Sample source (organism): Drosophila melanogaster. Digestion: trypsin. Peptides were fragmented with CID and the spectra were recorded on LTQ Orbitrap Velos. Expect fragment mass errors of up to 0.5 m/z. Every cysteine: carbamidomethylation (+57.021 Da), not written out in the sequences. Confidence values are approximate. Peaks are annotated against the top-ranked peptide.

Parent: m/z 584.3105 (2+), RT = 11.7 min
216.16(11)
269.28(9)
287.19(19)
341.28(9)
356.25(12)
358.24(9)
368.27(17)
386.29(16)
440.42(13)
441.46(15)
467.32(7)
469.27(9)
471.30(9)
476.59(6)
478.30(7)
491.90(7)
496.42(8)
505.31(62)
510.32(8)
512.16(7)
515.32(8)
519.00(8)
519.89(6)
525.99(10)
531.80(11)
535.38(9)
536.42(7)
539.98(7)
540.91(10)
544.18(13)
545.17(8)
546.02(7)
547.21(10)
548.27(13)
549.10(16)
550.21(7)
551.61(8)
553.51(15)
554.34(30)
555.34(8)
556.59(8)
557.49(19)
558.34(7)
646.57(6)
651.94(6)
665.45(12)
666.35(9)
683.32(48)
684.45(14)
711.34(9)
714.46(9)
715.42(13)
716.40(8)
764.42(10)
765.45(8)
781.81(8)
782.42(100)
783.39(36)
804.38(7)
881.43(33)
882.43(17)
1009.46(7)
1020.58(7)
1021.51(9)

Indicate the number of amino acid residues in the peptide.
12 residues.

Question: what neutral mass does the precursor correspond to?
1166.606 Da, calculated as (m/z − 1.00728) × 2.

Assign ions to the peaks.
y4 at 440.42 | y5 +N at 554.34 | y6 +E at 683.32 | y7 +V at 782.42 | y8 +V at 881.43 | y8^2 at 441.46 | y10 +GA at 1009.46 | y10^2 at 505.31 | y11^2 +A at 540.91 | b3 +SAG at 216.16 | b4 +A at 287.19 | b5 +V at 386.29 | b11 at 1021.51 | y7-H2O at 764.42 | y10-H2O^2 at 496.42 | b5-H2O at 368.27 | b6-H2O at 467.32 | b8-NH3 at 711.34 | a5 at 358.24 | y5 13C at 555.34 | y6 13C at 684.45 | y7 13C at 783.39 | y8 13C at 882.43

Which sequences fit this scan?
SAGAVVENGVHK
Conf.: very strong

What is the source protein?
Jabba, isoform C (Jabba, B7YZK5), residues 277 to 288 (not unique: other genes encoding it, 1).

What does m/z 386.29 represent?
It is b5 at m/z 386.29: the first 5 residues (SAGAV), charge 1+.

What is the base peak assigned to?
The ion y7 accounts for m/z 782.42: the last 7 residues (VENGVHK), charge 1+.